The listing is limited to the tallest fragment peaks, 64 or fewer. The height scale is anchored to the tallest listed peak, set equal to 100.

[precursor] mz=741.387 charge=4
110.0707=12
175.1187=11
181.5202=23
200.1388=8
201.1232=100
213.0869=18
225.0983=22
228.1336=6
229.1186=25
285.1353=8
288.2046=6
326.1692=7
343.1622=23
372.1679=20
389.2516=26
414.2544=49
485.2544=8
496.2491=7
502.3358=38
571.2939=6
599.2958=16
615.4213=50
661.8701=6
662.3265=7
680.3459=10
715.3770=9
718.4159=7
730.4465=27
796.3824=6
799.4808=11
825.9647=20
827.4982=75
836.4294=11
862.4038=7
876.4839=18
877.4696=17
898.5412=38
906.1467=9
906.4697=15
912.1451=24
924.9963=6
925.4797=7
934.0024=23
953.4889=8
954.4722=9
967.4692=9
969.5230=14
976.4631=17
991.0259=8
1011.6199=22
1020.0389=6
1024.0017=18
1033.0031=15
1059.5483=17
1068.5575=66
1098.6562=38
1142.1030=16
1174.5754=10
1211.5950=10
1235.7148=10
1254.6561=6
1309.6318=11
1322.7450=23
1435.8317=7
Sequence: DLNISHFPTADTSQISHSLAPDILTLR
Confidence: 0.99
Modifications: none; Theoretical neutral mass: 2961.5196 Da; Species: Toxoplasma gondii; Measured neutral mass: 2961.519 Da; Residues whose order the peaks leave open: D1-L2, S5-H6, S13-Q14
Peak assignments:
201.1232	a2
827.4982	y7
1068.5575	y20²⁺
615.4213	y5
414.2544	y7²⁺
502.3358	y4
898.5412	y8
1098.6562	y10
730.4465	y6
389.2516	y3
229.1186	b2
912.1451	y25³⁺
934.0024	y17²⁺
343.1622	b3
1322.7450	y12
1011.6199	y9
225.0983	int SH
825.9647	y15²⁺
372.1679	int SHF
213.0869	int PD
876.4839	y16²⁺
1024.0017	b19-H2O²⁺
976.4631	b18²⁺
1142.1030	y21²⁺
1033.0031	b19²⁺
969.5230	y18²⁺
110.0707	Imm-H
175.1187	y1
836.4294	y23³⁺
680.3459	b6
1174.5754	b22²⁺
1235.7148	y11
967.4692	b18-H2O²⁺
200.1388	int LN-CO
285.1353	int HF
485.2544	int ISHF
662.3265	b6-H2O
1435.8317	y13
718.4159	y13²⁺
925.4797	y17-NH3²⁺
326.1692	int PDI
288.2046	y2
924.9963	y17-H2O²⁺
661.8701	y12²⁺
1020.0389	y19²⁺
228.1336	int LN

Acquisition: Sample origin: Toxoplasma gondii ME49. Sample details: strain: ME49; extract: in-gel tryptic digest. Protease: trypsin. Spectra were acquired on Orbitrap Eclipse.